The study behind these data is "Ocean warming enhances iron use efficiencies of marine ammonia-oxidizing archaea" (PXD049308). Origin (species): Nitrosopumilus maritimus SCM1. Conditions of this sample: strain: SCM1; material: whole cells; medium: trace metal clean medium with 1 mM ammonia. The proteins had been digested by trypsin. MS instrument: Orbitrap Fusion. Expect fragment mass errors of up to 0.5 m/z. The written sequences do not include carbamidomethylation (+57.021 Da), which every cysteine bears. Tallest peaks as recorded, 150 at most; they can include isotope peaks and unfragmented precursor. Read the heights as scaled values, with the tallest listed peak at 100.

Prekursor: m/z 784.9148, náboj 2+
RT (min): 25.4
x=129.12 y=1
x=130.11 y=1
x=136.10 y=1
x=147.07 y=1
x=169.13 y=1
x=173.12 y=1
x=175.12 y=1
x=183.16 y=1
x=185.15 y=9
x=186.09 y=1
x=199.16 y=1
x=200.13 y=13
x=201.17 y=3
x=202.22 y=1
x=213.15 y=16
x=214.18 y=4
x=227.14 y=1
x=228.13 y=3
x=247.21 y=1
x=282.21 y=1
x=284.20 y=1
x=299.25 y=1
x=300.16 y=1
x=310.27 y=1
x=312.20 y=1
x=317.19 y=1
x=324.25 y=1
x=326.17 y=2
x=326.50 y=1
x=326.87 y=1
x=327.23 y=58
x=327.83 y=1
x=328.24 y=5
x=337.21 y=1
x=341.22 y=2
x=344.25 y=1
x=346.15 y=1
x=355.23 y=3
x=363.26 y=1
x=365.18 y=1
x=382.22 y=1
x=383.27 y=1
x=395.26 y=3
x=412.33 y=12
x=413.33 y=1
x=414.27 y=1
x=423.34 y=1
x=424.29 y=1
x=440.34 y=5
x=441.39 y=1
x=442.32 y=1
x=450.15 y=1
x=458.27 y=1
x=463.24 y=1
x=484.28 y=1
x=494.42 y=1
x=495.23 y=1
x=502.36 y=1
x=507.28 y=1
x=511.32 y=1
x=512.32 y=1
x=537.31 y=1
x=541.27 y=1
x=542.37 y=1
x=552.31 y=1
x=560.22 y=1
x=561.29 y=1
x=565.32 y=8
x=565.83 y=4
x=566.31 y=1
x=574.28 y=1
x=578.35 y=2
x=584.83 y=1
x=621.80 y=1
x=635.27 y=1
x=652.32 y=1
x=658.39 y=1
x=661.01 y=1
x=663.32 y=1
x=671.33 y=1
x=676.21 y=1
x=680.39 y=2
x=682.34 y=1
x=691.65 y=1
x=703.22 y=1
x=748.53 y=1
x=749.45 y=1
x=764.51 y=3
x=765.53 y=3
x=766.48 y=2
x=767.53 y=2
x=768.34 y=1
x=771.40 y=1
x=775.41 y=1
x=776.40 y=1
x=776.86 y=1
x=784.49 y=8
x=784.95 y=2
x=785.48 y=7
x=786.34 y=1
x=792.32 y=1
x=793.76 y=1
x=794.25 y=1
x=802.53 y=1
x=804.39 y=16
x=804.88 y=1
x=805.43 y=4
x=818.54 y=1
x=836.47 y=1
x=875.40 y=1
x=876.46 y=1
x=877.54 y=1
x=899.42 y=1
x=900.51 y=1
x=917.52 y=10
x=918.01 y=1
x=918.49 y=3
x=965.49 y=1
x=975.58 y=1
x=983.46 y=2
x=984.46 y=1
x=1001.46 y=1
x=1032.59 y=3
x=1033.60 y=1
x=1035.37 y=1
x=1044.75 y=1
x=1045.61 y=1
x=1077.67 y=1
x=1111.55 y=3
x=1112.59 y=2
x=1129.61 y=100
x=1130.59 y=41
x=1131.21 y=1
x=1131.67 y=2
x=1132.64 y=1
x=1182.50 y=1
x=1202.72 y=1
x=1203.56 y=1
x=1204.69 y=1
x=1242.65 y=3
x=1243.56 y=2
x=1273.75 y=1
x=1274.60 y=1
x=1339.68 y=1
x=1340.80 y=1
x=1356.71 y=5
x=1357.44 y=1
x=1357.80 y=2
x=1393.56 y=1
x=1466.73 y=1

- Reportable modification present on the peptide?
  No modification to report.

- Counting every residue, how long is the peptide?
  It contains 14 residues.

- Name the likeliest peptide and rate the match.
  IVNIPDLPEQSSEK, near certain

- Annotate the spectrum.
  [(185.15, "a2"), (213.15, "b2"), (327.23, "b3"), (412.33, "a4"), (440.34, "b4"), (441.39, "b4 iso1"), (565.32, "y10^2+"), (578.35, "y5"), (765.53, "b7"), (804.39, "y7"), (917.52, "y8"), (1032.59, "y9"), (1033.60, "y9 iso1"), (1111.55, "y10-H2O"), (1129.61, "y10"), (1130.59, "y10 iso1"), (1242.65, "y11"), (1243.56, "y11 iso1"), (1356.71, "y12")]

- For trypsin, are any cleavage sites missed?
  It has none.

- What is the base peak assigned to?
  The peak at m/z 1129.61 comes from y10, that is, the last 10 residues (PDLPEQSSEK), charge 1+.

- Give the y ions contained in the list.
  y5, y7, y8, y9, y10, y11 and y12.